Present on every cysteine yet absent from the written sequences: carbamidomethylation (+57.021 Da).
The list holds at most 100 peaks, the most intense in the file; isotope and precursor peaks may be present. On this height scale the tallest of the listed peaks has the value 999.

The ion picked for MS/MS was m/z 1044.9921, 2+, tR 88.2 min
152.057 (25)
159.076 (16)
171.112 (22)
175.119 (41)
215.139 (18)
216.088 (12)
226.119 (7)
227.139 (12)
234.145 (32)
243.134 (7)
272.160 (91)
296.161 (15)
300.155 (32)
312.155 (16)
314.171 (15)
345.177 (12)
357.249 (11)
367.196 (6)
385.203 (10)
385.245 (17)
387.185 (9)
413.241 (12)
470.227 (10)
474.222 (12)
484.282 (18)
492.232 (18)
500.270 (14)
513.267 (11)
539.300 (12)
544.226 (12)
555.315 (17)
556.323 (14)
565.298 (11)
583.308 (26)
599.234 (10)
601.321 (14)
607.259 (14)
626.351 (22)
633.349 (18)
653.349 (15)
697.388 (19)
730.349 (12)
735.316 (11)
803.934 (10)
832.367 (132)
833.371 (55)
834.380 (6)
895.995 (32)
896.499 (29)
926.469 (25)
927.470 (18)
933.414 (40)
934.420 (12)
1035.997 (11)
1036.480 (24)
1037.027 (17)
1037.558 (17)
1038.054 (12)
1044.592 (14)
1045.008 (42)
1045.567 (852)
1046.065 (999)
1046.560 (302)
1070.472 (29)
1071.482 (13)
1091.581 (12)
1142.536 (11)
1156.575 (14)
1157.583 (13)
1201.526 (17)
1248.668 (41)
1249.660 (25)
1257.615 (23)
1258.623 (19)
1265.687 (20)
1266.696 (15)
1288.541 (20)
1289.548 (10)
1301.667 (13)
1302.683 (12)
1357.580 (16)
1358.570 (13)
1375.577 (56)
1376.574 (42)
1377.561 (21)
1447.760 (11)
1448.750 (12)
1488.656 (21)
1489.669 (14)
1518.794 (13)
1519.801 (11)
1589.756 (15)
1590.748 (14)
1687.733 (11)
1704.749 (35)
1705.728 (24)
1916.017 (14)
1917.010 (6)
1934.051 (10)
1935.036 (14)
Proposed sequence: TGLIDTISSMHTPQDEESK
Confidence in the match: near certain
Chemical formula: C86H141N23O35S; Intensity explained: 23%; Bonds covered: 15 of 18; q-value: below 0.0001; Species: Ruegeria pomeroyi; Stretches of unproven order: T1-G2, S18-K19
Marked peaks: 234.145 y2, 492.232 y4, 607.259 y5, 735.316 y6, 832.367 y7, 933.414 y8, 1070.472 y9, 1201.526 y10, 1288.541 y11, 1375.577 y12, 1488.656 y13, 1704.749 y15, 159.076 b2, 272.160 b3, 385.245 b4, 500.270 b5, 601.321 b6, 1156.575 b11, 1257.615 b12, 345.177 y3-H2O, 474.222 y4-H2O, 1357.580 y12-H2O, 1687.733 y15-NH3, 583.308 b6-H2O, 357.249 a4, 1035.997 p-H2O++, 1036.480 p-NH3++, 215.139 internal TI, 226.119 internal PQ, 599.234 internal PQDEE, 833.371 y7 iso1, 834.380 y7 iso2, 934.420 y8 iso1, 1071.482 y9 iso1, 1157.583 b11 iso1, 1258.623 b12 iso1, 1289.548 y11 iso1, 1376.574 y12 iso1, 1489.669 y13 iso1
Likely co-fragmented peptide: AVEIAAAAQPAWAAVNPQRR, charge 2, m/z 1045.57; its peaks: 171.112 b2, 175.119 y1, 300.155 b3, 413.241 b4, 555.315 b6, 626.351 b7, 697.388 b8, 1265.687 y11, 1916.017 b19

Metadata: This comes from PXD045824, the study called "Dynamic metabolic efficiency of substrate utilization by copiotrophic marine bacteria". Organisms in this study: Alteromonas macleodii and Ruegeria pomeroyi DSS-3. Conditions of this sample: strain: DSS-3; material: cells; medium: glucose + acetate. Cleaved with trypsin. Spectra were acquired on Orbitrap Fusion.